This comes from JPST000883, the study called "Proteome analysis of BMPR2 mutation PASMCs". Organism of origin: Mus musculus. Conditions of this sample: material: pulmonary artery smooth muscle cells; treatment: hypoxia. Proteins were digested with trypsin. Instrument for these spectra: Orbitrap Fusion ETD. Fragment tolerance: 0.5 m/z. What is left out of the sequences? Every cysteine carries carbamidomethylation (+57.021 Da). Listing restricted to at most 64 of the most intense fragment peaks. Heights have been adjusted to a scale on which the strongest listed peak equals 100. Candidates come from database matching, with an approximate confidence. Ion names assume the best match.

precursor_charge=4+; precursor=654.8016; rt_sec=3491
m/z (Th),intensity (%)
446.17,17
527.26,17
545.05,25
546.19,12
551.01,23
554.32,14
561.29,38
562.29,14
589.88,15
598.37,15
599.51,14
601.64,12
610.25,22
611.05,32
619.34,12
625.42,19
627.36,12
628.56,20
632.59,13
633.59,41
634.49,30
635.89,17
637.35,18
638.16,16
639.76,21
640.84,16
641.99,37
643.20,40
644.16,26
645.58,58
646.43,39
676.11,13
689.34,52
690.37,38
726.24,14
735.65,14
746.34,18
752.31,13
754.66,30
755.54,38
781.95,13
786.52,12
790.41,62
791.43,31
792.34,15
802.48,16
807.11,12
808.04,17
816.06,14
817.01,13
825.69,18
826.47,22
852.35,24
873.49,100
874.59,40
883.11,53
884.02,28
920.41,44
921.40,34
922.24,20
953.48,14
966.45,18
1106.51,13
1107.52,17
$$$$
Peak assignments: 446.17 is y4; 527.26 is b4-18; 561.29 is y5; 562.29 is y5 isotope; 598.37 is b9^2+; 619.34 is y11^2+; 676.11 is b5 or y12^2+; 689.34 is y6; 754.66 is b12^2+; 790.41 is b13^2+; 852.35 is y7; 883.11 is b15^2+; 966.45 is y8
Leading candidate: QMREMEENFALEAANYQDTIGR [very strong]
Mods: none | Calculated monoisotopic mass: 2615.1744 Da | Intensity explained: 23% | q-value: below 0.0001 | Residues whose order the peaks leave open: Q1-F9, A10-L11, T19-R22